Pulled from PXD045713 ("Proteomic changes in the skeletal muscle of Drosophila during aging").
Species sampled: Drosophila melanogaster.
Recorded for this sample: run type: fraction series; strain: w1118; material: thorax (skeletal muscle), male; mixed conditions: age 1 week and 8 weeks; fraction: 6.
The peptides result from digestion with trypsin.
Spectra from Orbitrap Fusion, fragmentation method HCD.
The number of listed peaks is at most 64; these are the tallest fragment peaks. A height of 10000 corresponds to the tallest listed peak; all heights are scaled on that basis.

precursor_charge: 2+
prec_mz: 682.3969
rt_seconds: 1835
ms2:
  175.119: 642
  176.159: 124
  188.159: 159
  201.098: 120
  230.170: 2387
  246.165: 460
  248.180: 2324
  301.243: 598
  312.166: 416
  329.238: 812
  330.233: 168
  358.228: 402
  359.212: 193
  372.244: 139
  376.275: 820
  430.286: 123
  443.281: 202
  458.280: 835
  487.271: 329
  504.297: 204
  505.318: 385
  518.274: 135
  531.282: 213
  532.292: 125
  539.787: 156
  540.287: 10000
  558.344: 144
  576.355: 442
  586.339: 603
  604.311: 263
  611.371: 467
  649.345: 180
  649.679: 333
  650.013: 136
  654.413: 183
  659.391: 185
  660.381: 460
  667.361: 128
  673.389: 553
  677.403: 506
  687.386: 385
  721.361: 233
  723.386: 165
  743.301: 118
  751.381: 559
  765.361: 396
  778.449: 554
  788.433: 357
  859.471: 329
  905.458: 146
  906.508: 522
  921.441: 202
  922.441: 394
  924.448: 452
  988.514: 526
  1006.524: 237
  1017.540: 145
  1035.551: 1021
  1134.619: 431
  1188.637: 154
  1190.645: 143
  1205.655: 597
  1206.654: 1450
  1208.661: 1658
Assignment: [+229.1629]-VEQTTAEK[+229.1629] [99%]
Modified residues: a TMT 6/10/11-plex tag on the N-terminus and a TMT 6/10/11-plex tag on K8 | Elemental formula: C53[13C]8H104N12[15N]2O20 | Monoisotopic mass: 1362.7760 Da | Matched intensity: 34% | Bonds covered: 7 of 7 | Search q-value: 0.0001 | Source protein: GH17623p (CG3364, Q7K332) | Taxon: Drosophila melanogaster
Peak identities:
ion	m/z
intact tag	230.170
a1+	301.243
b1+	329.238
y1+	376.275
a2+	430.286
b2+	458.280
y2+	505.318
y7++	518.274
a3+	558.344
y3+	576.355
b3+	586.339
y4-H2O+	659.391
y4-NH3+	660.381
p-H2O++	673.389
y4+	677.403
b4+	687.386
y5+	778.449
b5+	788.433
b6+	859.471
y6+	906.508
b7+	988.514
y7-H2O+	1017.540
y7+	1035.551